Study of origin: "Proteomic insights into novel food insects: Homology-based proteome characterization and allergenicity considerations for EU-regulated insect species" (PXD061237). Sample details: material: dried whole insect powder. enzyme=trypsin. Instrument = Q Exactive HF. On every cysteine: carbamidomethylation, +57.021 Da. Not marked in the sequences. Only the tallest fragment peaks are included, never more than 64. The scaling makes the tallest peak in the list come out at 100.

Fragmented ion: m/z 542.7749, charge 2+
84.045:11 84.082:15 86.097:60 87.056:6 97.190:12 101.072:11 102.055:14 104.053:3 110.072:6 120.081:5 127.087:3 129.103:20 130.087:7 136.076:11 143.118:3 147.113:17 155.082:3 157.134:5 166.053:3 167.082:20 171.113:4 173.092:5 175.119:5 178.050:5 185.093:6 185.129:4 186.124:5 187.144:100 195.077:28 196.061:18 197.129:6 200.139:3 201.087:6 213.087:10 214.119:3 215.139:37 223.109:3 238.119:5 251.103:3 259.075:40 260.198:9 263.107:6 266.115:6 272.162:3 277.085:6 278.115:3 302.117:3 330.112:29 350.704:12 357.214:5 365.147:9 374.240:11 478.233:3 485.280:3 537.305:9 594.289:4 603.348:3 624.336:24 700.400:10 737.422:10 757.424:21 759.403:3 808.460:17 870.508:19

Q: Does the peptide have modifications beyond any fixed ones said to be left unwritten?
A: Yes. Present: oxidation on M2.

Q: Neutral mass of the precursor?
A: Applying (m/z − 1.00728) × 2 yields 1083.535 Da.

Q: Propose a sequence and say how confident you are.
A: EM[Oxidation]ALSYNLK [secure]

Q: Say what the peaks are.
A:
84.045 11 immonium E-H2O
84.082 15 immonium K-NH3
86.097 60 immonium L/I
87.056 6 immonium N
97.190 12 unknown
101.072 11 unknown
102.055 14 a1
104.053 3 immonium M
110.072 6 unknown
120.081 5 unknown
127.087 3 unknown
129.103 20 y1-H2O
130.087 7 y1-NH3
136.076 11 immonium Y
143.118 3 unknown
147.113 17 y1
155.082 3 unknown
157.134 5 unknown
166.053 3 unknown
167.082 20 unknown
171.113 4 unknown
173.092 5 unknown
175.119 5 unknown
178.050 5 unknown
185.093 6 unknown
185.129 4 unknown
186.124 5 unknown
187.144 100 unknown
195.077 28 unknown
196.061 18 unknown
197.129 6 unknown
200.139 3 unknown
201.087 6 unknown
213.087 10 b2-CH4SO
214.119 3 unknown
215.139 37 unknown
223.109 3 unknown
238.119 5 unknown
251.103 3 unknown
259.075 40 b2-H2O
260.198 9 y2
263.107 6 unknown
266.115 6 unknown
272.162 3 int(ALS)
277.085 6 b2
278.115 3 unknown
302.117 3 unknown
330.112 29 b3-H2O
350.704 12 unknown
357.214 5 y3-NH3
365.147 9 int(SYN)
374.240 11 y3
478.233 3 int(LSYN)
485.280 3 unknown
537.305 9 y4
594.289 4 unknown
603.348 3 unknown
624.336 24 y5
700.400 10 unknown
737.422 10 y6
757.424 21 unknown
759.403 3 unknown
808.460 17 y7
870.508 19 unknown

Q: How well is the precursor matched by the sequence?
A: The theoretical m/z is 542.7708, which gives an error of +7.6 ppm.

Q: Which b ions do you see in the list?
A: b2.

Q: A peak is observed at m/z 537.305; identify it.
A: The peak at m/z 537.305 is assigned to y4, which represents the last 4 residues (YNLK), charge 1+.